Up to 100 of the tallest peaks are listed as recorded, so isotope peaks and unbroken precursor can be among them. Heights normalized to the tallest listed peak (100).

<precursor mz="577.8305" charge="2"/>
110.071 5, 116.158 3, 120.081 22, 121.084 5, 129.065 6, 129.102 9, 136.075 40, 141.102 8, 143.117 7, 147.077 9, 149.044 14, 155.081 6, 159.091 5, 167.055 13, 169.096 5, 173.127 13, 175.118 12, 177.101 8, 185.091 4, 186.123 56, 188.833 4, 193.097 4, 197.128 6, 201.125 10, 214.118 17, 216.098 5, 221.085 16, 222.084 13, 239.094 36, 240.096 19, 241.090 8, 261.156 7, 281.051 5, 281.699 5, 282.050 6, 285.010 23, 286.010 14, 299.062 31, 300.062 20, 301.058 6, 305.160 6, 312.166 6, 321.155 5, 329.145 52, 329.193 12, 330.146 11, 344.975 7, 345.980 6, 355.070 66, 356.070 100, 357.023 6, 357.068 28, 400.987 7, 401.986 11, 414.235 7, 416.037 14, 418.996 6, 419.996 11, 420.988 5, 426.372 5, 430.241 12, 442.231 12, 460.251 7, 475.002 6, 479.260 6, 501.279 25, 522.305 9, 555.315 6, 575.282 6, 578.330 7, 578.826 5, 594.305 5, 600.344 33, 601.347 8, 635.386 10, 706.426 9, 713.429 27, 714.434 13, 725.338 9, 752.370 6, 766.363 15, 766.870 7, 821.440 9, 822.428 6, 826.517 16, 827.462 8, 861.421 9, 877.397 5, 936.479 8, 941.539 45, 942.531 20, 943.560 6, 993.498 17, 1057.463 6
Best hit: [Carbamidomethyl]-GVDILVATPGR
Posterior probability: 70%
Competing matches: none close
Assignments: {"175.118": "y1", "186.123": "a2", "214.118": "b2", "312.166": "y3-NH3", "329.145": "b3", "329.193": "y3", "330.146": "b3 M+1", "414.235": "a4", "430.241": "y4", "442.231": "b4", "501.279": "y5", "555.315": "b5", "600.344": "y6", "601.347": "y6 M+1", "713.429": "y7", "714.434": "y7 M+1", "826.517": "y8", "941.539": "y9"}

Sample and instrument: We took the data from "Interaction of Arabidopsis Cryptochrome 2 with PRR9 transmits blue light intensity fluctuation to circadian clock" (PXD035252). The origin of the sample is Arabidopsis thaliana. Sample conditions: genotype: PRR9:PRR9-GFP transgenic; material: seedlings; treatment: blue light 40 µmol m-2 s-1; time: 5 h blue light from ZT0 (ZT5); medium: MS medium with 3% sucrose; extract: GFP-Trap immunoprecipitation of PRR9-GFP, on-bead trypsin digest. Digestion enzyme: trypsin. Run on Orbitrap Fusion Lumos, fragmented with HCD.